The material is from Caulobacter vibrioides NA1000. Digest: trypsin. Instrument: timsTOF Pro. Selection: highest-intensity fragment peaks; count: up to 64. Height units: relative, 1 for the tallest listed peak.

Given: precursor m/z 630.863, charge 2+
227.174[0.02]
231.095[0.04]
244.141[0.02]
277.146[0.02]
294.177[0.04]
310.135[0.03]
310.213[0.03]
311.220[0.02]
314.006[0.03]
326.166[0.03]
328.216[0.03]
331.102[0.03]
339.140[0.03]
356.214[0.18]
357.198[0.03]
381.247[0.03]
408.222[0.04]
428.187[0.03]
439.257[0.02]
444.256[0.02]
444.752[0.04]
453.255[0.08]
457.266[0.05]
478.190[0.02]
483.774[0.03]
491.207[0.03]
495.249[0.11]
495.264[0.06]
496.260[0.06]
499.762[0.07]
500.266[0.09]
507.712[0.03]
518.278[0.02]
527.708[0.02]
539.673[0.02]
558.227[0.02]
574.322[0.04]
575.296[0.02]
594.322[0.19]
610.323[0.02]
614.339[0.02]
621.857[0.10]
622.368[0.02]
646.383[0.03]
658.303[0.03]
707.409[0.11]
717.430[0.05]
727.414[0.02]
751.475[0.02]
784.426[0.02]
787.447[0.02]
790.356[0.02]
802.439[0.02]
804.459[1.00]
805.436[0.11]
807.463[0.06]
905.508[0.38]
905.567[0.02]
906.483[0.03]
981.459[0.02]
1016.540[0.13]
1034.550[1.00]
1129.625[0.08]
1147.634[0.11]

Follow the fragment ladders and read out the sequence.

Precursor (2+) at m/z 630.863: neutral mass 1259.711 Da.

The y series is read from the C-terminus and starts from water plus a proton (19.018):
y2 294.177: +275.159 = a gap that may be F + K (this step gives no order)
y3 408.222: +114.045 = N
y4 495.249: +87.027 = S
y5 594.322: +99.073 = V
y6 707.409: +113.087 = L/I
y7 804.459: +97.050 = P
y8 905.508: +101.049 = T
y9 1034.550: +129.042 = E
y10 1147.634: +113.084 = L/I
From the last y ion to the intact peptide (MH+): 113.08 = L/I

From a start of one proton (1.007), the b ions read from the N-terminal end:
b2 227.174: +226.167 = maybe L/I + L/I
b3 356.214: +129.040 = E
b4 457.266: +101.052 = T

The steps fix LLETPLVSN<gap 275.159>, where a mass stands for residues that they leave open. Read L as L or I.

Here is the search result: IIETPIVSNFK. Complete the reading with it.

275.159 = FK (calculated 275.163)
Whole peptide: calculated 1259.713 Da, measured 1259.711.

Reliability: very high, 99%
Marked peaks:
- y2, 294.177
- y3, 408.222
- y4, 495.249
- y5, 594.322
- y6, 707.409
- y7, 804.459
- y8, 905.508
- y8^2, 453.255
- y9, 1034.550
- y10, 1147.634
- y10^2, 574.322
- b2, 227.174
- b3, 356.214
- b4, 457.266
- y7-NH3, 787.447
- y8-H2O^2, 444.256
- y8-NH3^2, 444.752
- y9-H2O, 1016.540
- y10-H2O, 1129.625
- b4-H2O, 439.257
- p-H2O^2, 621.857
- ET internal, 231.095
- PIV internal, 310.213